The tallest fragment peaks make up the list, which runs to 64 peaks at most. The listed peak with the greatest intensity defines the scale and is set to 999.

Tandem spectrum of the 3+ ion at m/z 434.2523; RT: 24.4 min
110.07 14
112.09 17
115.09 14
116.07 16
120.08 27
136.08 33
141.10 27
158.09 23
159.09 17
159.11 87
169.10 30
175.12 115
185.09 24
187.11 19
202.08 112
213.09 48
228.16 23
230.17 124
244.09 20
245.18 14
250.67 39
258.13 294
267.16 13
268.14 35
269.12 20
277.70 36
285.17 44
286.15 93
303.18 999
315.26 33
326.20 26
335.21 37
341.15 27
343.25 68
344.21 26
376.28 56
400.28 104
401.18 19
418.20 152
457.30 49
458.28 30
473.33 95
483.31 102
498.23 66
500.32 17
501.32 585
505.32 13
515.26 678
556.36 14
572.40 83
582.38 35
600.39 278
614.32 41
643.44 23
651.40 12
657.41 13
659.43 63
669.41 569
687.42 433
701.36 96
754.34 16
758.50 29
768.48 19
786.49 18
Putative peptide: [TMT6plex]-LGTVSVPDQR
Probability correct: 99%
Elemental formula: C53[13C]4H98N15[15N]O18; Precursor error: +0.1 ppm; Matched intensity: 88%; Backbone bonds with an ion: 9 of 9; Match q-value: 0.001; From protein: Ribosome-binding ATPase YchF (ychF, A0A0N1KUG5); Location: 39-48
Annotation: {"imm R-NH3": 112.09, "y(1)-NH3": 158.09, "internal-VS-CO": 159.11, "internal-VS-H2O": 169.10, "y(1)": 175.12, "internal-PD-CO": 185.09, "internal-VS": 187.11, "internal-PD": 213.09, "whole tag": 230.17, "internal-DQ": 244.09, "y(4)²⁺": 258.13, "y(2)-H2O": 285.17, "y(2)-NH3": 286.15, "y(2)": 303.18, "a(1)": 315.26, "internal-PDQ": 341.15, "b(1)": 343.25, "b(2)": 400.28, "y(3)-NH3": 401.18, "y(3)": 418.20, "a(3)": 473.33, "b(3)-H2O": 483.31, "y(4)-NH3": 498.23, "b(3)": 501.32, "y(4)": 515.26, "a(4)": 572.40, "b(4)-H2O": 582.38, "b(4)": 600.39, "y(5)": 614.32, "a(5)": 659.43, "b(5)-H2O": 669.41, "b(5)": 687.42, "y(6)": 701.36, "a(6)": 758.50, "b(6)-H2O": 768.48, "b(6)": 786.49}

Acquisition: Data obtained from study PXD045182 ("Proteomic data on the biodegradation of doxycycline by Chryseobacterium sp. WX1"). Sample: Chryseobacterium sp. P567. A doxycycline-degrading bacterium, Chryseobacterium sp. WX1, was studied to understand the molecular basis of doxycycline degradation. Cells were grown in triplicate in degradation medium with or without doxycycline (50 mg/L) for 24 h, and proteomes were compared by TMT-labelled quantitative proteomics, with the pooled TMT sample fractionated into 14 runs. Conditions of this sample: strain: WX1; material: cells; time: 24 h; medium: doxycycline degradation medium. The proteins had been digested by trypsin. Fragmentation: HCD; instrument: Orbitrap Exploris 480.